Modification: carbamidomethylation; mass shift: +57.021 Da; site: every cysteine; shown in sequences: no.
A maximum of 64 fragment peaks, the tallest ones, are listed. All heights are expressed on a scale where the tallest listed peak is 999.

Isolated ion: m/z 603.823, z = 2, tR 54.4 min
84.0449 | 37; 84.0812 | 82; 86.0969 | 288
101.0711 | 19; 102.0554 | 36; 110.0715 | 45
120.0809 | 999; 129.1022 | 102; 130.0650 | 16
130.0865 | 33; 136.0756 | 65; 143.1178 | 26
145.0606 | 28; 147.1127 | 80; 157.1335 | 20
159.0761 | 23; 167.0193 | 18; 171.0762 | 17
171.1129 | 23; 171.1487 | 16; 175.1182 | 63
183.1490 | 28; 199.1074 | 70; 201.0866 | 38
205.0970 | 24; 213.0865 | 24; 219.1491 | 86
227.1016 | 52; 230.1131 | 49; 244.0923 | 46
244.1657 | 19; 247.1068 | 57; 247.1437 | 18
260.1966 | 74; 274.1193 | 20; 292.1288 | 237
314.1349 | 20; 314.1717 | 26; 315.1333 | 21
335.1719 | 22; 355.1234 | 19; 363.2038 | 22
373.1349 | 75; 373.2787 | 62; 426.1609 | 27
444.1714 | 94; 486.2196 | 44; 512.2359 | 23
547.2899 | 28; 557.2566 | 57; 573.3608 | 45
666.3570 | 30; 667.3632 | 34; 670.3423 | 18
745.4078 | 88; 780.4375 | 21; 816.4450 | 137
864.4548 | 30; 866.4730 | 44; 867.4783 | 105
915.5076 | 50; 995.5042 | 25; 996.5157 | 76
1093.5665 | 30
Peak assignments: 84.0449 imm. E-H2O; 84.0812 imm. K-NH3; 86.0969 imm. L/I; 102.0554 imm. E; 120.0809 imm. F; 129.1022 y1-H2O; 130.0865 y1-NH3; 143.1178 internal VA-CO; 145.0606 b2; 147.1127 y1; 171.1129 internal VA; 201.0866 internal AE; 205.0970 internal GF; 219.1491 internal FV-CO; 244.0923 internal AGD; 247.1437 internal FV; 260.1966 y2; 274.1193 b3-H2O; 292.1288 b3; 314.1717 internal AEI; 373.1349 internal GDAE; 373.2787 y3; 573.3608 y5; 745.4078 y7; 816.4450 y8; 915.5076 y9
Proposed peptide: SGFVAGDAEILK
Conf.: confident, 99%
PTMs: none
Chemical formula: C54H87N13O18
Calculated mass: 1205.6292 Da
Explained intensity: 66%
Cleavages seen: 8 of 11
Stretches of unproven order: S1-G2, G6-D7, A8-E9

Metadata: Protease used: trypsin. Spectra from Q Exactive, fragmentation method HCD.